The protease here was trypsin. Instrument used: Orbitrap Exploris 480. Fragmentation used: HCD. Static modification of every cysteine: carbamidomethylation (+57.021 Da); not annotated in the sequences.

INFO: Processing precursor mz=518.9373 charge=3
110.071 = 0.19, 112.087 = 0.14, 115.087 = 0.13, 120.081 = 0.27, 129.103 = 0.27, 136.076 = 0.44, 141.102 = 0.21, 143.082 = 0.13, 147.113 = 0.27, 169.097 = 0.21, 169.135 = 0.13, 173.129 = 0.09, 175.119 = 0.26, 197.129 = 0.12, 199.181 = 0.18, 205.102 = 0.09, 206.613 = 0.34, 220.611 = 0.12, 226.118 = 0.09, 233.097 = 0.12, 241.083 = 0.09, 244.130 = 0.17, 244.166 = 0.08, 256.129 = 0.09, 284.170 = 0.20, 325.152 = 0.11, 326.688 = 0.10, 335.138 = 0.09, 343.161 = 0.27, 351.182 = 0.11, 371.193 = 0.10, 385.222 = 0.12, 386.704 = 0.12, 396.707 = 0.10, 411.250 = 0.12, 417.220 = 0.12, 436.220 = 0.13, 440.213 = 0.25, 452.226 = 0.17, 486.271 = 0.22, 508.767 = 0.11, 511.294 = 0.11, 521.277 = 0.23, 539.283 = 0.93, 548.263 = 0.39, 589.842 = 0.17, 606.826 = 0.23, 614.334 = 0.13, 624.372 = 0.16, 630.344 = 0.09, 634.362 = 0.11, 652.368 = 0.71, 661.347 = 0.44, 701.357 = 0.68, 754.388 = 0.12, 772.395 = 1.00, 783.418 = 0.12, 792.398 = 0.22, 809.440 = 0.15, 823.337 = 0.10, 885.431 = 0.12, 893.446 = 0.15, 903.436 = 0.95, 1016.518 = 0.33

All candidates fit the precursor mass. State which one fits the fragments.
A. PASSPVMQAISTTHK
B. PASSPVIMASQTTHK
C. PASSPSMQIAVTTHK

Option B, PASSPVIMASQTTHK. Counting the matched b and y ions gives 12 for A, 21 for B and 9 for C.

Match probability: 0.99
Assignments:
- immonium H, 110.071
- y1-H2O, 129.103
- a2, 141.102
- y1, 147.113
- b2, 169.097
- int PV-CO, 169.135
- int PV, 197.129
- b3, 256.129
- y2, 284.170
- b4-H2O, 325.152
- b4, 343.161
- y6^2, 351.182
- int SSPV, 371.193
- y3, 385.222
- y7^2, 386.704
- b5, 440.213
- y8^2, 452.226
- y4, 486.271
- y9^2, 508.767
- b6-H2O, 521.277
- b6, 539.283
- y11^2, 606.826
- y5, 614.334
- a7, 624.372
- b7-H2O, 634.362
- b7, 652.368
- y6, 701.357
- y7-H2O, 754.388
- y7, 772.395
- b8, 783.418
- y8-H2O, 885.431
- y8, 903.436
- y9, 1016.518